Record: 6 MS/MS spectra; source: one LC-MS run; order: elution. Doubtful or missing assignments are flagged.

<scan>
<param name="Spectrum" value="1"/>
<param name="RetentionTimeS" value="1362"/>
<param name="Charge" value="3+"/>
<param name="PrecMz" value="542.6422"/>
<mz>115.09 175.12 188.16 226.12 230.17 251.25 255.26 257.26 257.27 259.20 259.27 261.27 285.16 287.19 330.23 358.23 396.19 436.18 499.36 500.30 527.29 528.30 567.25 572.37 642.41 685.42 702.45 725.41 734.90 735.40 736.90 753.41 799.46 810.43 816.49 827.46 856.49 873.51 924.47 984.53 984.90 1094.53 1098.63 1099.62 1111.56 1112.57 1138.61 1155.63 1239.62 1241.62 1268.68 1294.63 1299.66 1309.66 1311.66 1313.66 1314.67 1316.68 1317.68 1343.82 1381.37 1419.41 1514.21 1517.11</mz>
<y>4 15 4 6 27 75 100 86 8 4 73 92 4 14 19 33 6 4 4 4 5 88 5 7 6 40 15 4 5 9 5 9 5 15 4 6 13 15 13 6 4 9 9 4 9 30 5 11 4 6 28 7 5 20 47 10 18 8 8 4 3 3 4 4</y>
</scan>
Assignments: 175.12 y1 +R, 702.45 y4 +P(+15.99)GK(+229.16), 816.49 y5 +N, 873.51 y6 +G, 1098.63 y8 +PQ, 1155.63 y9 +G, 287.19 b1 +(+229.16)-G, 358.23 b2 +A, 528.30 b4 +P(+15.99)G, 753.41 b6 +PQ, 810.43 b7 +G, 924.47 b8 +N, 572.37 y3-17, 685.42 y4-17, 799.46 y5-17, 856.49 y6-17, 1138.61 y9-17, 735.40 b6-18, 259.20 a1, 330.23 a2, 500.30 a4, 725.41 a6, 396.19 internal-P(+15.99)GPQ, 567.25 internal-P(+15.99)GPQGN, 230.17 intact tag
Sequence: (+229.16)-GAP(+15.99)GPQGNP(+15.99)GK(+229.16)R
P(correct): 0.75
Competing matches: none close
Neutral mass: 1624.905 Da

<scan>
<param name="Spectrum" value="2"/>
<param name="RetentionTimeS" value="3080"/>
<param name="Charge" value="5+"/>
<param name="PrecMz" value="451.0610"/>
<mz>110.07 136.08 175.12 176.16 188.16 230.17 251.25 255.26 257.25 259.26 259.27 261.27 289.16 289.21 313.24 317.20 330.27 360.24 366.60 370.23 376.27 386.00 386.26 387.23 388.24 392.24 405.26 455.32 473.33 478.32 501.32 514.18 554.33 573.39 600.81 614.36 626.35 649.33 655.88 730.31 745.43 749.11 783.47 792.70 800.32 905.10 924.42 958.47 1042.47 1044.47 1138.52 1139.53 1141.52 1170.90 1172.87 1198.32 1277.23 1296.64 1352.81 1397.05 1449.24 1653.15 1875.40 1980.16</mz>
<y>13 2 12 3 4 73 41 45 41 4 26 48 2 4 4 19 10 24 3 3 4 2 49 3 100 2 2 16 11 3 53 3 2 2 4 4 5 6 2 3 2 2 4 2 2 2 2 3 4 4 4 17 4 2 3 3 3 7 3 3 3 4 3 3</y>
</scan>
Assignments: 175.12 y1 +R, 289.16 y2 +N, 783.47 y4 +HK(+229.16), 392.24 y4^2+, 1296.64 y9, 317.20 b1 +(+229.16)-S, 388.24 b2 +A, 501.32 b3 +I, 478.32 b5^2+ +PK(+229.16), 370.23 b2-18, 289.21 a1, 360.24 a2, 473.33 a3, 514.18 internal-PGEDD, 110.07 immonium H, 230.17 intact tag
Sequence: (+229.16)-SAIPK(+229.16)PGEDDHK(+229.16)NR
P(correct): 0.99
Competing matches: none close
Formula: C89[13C]12H166N25[15N]3O29
Precursor error: -0.1 ppm
Bond coverage: 7 of 13
Species: Mytilus galloprovincialis
Neutral mass: 2250.269 Da
Specificity: one end was not made by the enzyme
Stretches of unproven order: P4-K5, P6-D10, H11-K12

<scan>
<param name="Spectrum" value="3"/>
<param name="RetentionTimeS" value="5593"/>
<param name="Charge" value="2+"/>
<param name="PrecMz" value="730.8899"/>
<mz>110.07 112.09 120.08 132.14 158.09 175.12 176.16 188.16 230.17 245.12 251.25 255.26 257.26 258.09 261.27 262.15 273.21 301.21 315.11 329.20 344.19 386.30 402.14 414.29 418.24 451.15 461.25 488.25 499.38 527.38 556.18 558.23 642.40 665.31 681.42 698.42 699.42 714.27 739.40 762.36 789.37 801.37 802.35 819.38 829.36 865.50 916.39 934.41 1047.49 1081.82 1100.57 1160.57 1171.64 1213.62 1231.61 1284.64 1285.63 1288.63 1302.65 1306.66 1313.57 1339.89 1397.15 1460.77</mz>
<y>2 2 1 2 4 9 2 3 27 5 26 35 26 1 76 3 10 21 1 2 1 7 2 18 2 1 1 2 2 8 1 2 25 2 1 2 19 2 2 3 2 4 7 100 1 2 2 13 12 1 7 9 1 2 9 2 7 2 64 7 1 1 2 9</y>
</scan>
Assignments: 175.12 y1 +R, 262.15 y2 +S, 418.24 y4 +GV, 665.31 y6 +C(+57.02)S, 762.36 y7 +P, 819.38 y8 +G, 934.41 y9 +D, 1047.49 y10 +I, 1160.57 y11 +L, 301.21 b1 +(+229.16)-A, 414.29 b2 +L, 527.38 b3 +I, 642.40 b4 +D, 699.42 b5 +G, 1100.57 b9, 158.09 y1-17, 245.12 y2-17, 344.19 y3-17, 488.25 y5-17, 801.37 y8-18, 802.35 y8-17, 916.39 y9-18, 681.42 b5-18, 273.21 a1, 386.30 a2, 499.38 a3, 1460.77 prec, 258.09 internal-PC(+57.02), 315.11 internal-GPC(+57.02), 402.14 internal-GPC(+57.02)S, 112.09 immonium R-17, 230.17 intact tag
Sequence: (+229.16)-ALIDGPC(+57.02)SGVSR
P(correct): 0.75
Competing matches: none close
Neutral mass: 1459.765 Da

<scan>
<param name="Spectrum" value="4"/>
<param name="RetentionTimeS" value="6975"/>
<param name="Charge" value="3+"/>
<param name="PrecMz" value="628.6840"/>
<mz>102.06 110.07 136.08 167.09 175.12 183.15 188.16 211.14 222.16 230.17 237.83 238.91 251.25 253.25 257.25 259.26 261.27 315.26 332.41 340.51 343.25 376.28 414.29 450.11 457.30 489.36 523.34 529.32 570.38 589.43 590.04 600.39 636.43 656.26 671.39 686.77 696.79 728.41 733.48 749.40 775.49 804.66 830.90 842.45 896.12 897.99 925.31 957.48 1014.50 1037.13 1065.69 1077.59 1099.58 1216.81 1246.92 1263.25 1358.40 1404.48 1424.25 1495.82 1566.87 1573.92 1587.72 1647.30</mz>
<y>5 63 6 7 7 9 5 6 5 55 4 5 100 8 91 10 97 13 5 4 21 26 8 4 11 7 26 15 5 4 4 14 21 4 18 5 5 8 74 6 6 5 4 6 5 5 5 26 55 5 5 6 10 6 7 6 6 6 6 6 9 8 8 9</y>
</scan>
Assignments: 376.28 y1 +K(+229.16), 523.34 y2 +F, 636.43 y3 +L, 733.48 y4 +P, 343.25 b1 +(+229.16)-I, 457.30 b2 +N, 671.39 b4 +VN(+0.98), 728.41 b5 +G, 842.45 b6 +N, 957.48 b7 +D, 1014.50 b8 +G, 315.26 a1, 110.07 immonium H, 230.17 intact tag
Sequence: (+229.16)-INVN(+0.98)GNDGHPLFK(+229.16)
P(correct): 0.98
Competing matches: none close
Formula: C79[13C]8H136N20[15N]2O24
Precursor error: -0.3 ppm
Bond coverage: 11 of 12
Neutral mass: 1883.030 Da
Stretches of unproven order: V3-N4

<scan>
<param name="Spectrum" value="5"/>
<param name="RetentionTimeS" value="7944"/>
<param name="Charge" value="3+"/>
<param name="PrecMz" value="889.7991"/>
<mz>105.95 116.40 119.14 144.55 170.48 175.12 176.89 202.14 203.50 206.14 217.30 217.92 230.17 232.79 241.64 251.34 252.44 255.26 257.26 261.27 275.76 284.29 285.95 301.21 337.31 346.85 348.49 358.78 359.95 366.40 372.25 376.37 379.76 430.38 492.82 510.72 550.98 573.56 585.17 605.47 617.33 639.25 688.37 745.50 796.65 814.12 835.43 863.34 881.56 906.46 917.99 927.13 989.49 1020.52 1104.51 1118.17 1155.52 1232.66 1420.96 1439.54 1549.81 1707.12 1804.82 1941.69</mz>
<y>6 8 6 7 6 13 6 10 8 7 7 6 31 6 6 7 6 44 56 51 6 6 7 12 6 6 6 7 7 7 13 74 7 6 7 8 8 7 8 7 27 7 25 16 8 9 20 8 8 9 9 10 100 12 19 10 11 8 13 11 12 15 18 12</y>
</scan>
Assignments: 175.12 y1 +R, 989.49 y9, 1104.51 y10 +N(+0.98), 301.21 b1 +(+229.16)-A, 372.25 b2 +A, 617.33 b4 +MN, 688.37 b5 +A, 835.43 b6 +F, 906.46 b7 +A, 1020.52 b8 +N, 917.99 b14^2+, 230.17 intact tag
Sequence: (+229.16)-AAMNAFANVSK(+229.16)N(+0.98)GVTDEDVVR
P(correct): 0.85
Competing matches: none close
Formula: C108[13C]8H189N29[15N]2O38S
Precursor error: +0.6 ppm
Bond coverage: 11 of 20
Neutral mass: 2666.375 Da
Stretches of unproven order: M3-N4, V9-K11, G13-V14, T15-V20

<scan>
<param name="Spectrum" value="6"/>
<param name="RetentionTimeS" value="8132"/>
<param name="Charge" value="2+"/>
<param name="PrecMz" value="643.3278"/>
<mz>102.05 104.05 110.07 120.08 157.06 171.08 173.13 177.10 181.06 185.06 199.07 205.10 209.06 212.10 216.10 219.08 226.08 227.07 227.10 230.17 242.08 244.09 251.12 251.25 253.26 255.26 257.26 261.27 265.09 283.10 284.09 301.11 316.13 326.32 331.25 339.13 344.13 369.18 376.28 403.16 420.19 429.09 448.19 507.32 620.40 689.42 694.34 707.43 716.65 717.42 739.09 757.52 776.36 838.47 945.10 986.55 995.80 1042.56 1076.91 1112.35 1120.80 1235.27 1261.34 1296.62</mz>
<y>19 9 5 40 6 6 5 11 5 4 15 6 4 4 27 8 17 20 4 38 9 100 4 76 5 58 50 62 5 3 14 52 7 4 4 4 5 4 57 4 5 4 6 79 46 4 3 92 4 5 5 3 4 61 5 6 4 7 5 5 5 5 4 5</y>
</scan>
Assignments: 376.28 y1 +K(+229.16), 507.32 y2 +M, 620.40 y3 +L, 707.43 y4 +S, 838.47 y5 +M, 1042.56 y7 +GF, 244.09 b2 +NE, 301.11 b3 +G, 448.19 b4 +F, 689.42 y4-18, 226.08 b2-18, 227.07 b2-17, 283.10 b3-18, 284.09 b3-17, 216.10 a2, 420.19 a4, 177.10 internal-GF-28, 205.10 internal-GF, 219.08 internal-MS, 102.05 immonium E, 104.05 immonium M, 120.08 immonium F, 230.17 intact tag
Sequence: NEGFMSLMK(+229.16)
P(correct): 0.99
Competing matches: none close
Formula: C53[13C]4H93N12[15N]O16S2
Precursor error: +0.1 ppm
Bond coverage: 7 of 8
Species: Mytilus galloprovincialis
Neutral mass: 1284.641 Da
Stretches of unproven order: N1-E2

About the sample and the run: Sample species: Mytilus galloprovincialis. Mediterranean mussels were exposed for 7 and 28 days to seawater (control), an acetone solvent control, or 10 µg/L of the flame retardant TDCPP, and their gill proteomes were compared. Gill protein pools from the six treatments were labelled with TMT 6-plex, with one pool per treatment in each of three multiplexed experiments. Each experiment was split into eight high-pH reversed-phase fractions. Experimental condition: run type: fraction series; material: gills; mixed conditions: control, solvent control (acetone) and TDCPP 10 µg/L at 7 and 28 days; extract: high pH reversed-phase peptide fraction; fraction: fraction 5. Peptides were generated by digestion with trypsin. The instrument used was LTQ Orbitrap Elite.